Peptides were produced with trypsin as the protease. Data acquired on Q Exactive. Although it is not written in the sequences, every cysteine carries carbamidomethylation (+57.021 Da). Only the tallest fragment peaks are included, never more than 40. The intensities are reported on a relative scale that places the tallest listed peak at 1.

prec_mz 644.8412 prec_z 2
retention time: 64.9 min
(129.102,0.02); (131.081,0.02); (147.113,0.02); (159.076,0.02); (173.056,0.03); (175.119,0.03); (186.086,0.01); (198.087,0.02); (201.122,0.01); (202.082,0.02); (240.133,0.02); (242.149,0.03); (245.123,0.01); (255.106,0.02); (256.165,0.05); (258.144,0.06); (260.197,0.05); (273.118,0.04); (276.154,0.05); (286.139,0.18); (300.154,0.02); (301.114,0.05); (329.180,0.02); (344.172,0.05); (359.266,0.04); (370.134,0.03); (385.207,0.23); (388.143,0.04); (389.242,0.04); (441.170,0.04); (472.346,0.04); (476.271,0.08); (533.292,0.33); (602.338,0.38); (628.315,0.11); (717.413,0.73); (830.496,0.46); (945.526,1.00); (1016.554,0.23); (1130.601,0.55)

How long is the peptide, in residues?
14 amino acid residues.

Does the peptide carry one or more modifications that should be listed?
No, none to report.

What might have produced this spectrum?
ASGGADLALGSIEK
Match probability: 0.99

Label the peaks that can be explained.
* 945.526 = y9
* 717.413 = y7
* 1130.601 = y12
* 830.496 = y8
* 533.292 = y5
* 1016.554 = y10
* 476.271 = y4
* 258.144 = y2-H2O
* 276.154 = y2
* 301.114 = internal GGAD
* 273.118 = b4
* 389.242 = y3
* 441.170 = b6-H2O
* 242.149 = internal ALG
* 147.113 = y1
* 329.180 = internal ALGS
* 300.154 = internal ADL
* 159.076 = b2
* 202.082 = internal SGG
* 198.087 = b3-H2O
* 129.102 = y1-H2O
* 255.106 = b4-H2O
* 131.081 = a2
* 201.122 = internal SI
* 245.123 = a4
* 186.086 = internal GGA

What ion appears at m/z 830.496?
m/z 830.496: y8, the last 8 residues (LALGSIEK), charge 1+.